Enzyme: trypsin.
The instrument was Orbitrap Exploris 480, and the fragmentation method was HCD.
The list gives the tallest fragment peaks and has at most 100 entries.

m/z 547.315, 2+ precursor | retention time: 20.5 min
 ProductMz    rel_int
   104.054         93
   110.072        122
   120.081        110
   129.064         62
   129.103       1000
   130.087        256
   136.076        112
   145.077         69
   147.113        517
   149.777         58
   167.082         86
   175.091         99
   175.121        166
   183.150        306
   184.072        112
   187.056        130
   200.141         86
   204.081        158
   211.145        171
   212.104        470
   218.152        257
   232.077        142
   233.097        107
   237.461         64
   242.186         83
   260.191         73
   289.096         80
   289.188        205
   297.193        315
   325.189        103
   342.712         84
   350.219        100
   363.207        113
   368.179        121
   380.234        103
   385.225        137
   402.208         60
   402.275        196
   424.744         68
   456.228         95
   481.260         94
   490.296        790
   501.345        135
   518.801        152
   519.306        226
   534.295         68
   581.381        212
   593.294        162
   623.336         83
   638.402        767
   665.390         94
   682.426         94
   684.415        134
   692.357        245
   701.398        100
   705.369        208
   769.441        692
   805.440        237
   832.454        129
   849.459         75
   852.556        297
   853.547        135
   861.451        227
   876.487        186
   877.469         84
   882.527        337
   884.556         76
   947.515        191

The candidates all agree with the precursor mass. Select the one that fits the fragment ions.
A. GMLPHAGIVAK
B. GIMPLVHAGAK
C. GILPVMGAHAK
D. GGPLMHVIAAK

Answer: D (GGPLMHVIAAK). Ion types: b and y; matched: 5 for A, 5 for B, 5 for C and 19 for D.

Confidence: very high
Identified fragments:
- 129.103: y_1-18
- 490.296: y_9^2+
- 638.402: y_6
- 769.441: y_7
- 147.113: y_1
- 212.104: b_3
- 882.527: y_8
- 297.193: a_4
- 183.150: int PL-28
- 218.152: y_2
- 130.087: y_1-17
- 692.357: b_7
- 805.440: b_8
- 289.188: y_3
- 402.275: y_4
- 947.515: b_10
- 876.487: b_9
- 211.145: int PL
- 593.294: b_6
- 518.801: y_10^2+
- 385.225: y_7^2+
- 501.345: y_5
- 110.072: imm(H)
- 368.179: int MHV
- 325.189: b_4
- 350.219: int HVI
- 456.228: b_5
- 481.260: int LMHV
- 104.054: imm(M)
- 200.141: y_2-18